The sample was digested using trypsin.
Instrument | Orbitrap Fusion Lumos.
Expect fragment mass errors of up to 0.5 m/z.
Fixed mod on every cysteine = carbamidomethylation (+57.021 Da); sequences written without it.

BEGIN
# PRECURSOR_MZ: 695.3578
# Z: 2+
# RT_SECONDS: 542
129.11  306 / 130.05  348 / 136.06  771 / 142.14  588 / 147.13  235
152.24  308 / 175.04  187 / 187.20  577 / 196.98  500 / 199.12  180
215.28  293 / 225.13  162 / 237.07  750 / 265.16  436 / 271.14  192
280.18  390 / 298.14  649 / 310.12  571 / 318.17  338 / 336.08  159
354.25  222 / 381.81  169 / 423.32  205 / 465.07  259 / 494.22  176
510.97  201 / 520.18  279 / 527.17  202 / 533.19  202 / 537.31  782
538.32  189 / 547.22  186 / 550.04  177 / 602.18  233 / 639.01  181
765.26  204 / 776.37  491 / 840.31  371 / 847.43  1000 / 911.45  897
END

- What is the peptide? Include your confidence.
  LTTYAM(+15.99)GVNIYK [99%]

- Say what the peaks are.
  911.45 is y8; 537.31 is y4; 136.06 is immonium Y; 298.14 is b3-H2O; 187.20 is a2; 310.12 is y2; 840.31 is y7; 129.11 is y1-H2O; 215.28 is b2; 520.18 is y4-NH3; 147.13 is y1; 423.32 is y3; 538.32 is y4 13C; 639.01 is y11(2+)